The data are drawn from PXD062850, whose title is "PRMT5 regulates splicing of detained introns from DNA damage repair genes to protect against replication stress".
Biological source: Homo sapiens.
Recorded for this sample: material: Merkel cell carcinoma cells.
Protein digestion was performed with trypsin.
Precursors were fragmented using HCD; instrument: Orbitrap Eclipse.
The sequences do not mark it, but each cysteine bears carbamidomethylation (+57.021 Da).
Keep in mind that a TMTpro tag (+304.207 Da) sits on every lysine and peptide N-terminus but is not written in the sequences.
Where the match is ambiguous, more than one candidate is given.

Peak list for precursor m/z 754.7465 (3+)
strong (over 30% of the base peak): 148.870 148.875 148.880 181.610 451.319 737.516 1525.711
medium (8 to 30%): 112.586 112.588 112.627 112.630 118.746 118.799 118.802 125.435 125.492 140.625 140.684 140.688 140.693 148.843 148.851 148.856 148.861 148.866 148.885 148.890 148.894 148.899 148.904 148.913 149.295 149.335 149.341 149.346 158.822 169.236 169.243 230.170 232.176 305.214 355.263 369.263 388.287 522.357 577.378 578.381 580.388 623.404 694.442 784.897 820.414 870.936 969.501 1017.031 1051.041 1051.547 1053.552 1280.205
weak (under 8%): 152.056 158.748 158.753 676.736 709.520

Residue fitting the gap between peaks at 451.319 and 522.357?
Between the peaks lies a gap of 71.038, matching alanine (A), for which the residue mass is 71.037.

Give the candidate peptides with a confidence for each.
KPENSECDATAK
Chance of being right: 0.99

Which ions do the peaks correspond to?
451.319 -> y1, 1525.711 -> y11, 737.516 -> b1, 784.897 -> b8++, 694.442 -> y4, 305.214 -> tag ion, 522.357 -> y2, 369.263 -> b1++, 969.501 -> y6, 870.936 -> b10++, 820.414 -> b9++, 623.404 -> y3, 709.520 -> a1

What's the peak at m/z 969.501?
The identity of the m/z 969.501 peak is y6: the last 6 residues (CDATAK), charge 1+.

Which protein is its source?
Sortilin (SORT1, Q99523), residues 442 to 453.

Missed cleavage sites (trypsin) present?
No, none.

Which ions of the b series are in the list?
b1, b8, b9 and b10.